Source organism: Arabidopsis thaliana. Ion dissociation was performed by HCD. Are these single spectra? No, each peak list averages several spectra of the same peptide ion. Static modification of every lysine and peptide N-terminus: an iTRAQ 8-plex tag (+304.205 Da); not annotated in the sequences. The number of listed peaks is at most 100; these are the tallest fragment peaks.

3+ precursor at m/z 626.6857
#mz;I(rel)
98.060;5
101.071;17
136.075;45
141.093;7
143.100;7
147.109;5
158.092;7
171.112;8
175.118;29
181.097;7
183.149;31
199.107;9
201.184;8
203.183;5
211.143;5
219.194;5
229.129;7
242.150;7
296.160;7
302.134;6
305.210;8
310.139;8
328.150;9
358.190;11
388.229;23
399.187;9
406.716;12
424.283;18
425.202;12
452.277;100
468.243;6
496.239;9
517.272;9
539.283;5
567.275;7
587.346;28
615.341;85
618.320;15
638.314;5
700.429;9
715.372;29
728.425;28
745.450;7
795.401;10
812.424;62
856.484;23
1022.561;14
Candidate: FYLQPLPPTEAAAR, 0.99
Molecular formula: C81[13C]7H136N21[15N]O23
Bonds covered: 10 of 13
Residues whose order the peaks leave open: P5-L6
Peak labels: 452.277 -> b1, 615.341 -> b2, 812.424 -> y8, 136.075 -> immonium Y, 183.149 -> int PL-CO, 715.372 -> y7, 175.118 -> y1, 587.346 -> a2, 728.425 -> b3, 388.229 -> y4, 856.484 -> b4, 424.283 -> a1, 101.071 -> immonium Q, 618.320 -> y6, 1022.561 -> y10, 406.716 -> y8²⁺, 425.202 -> int PPTE, 358.190 -> y7²⁺, 795.401 -> y8-NH3, 328.150 -> int PTE, 517.272 -> y5, 399.187 -> int PTEA, 700.429 -> a3, 199.107 -> int PT, 496.239 -> int PPTEA, 305.210 -> tag ion, 171.112 -> int PT-CO, 310.139 -> int PTE-H2O, 158.092 -> y1-NH3, 567.275 -> int PPTEAA, 296.160 -> int PPT, 242.150 -> int LQ, 181.097 -> int PT-H2O, 229.129 -> y2-NH3, 302.134 -> int TEA, 211.143 -> int PL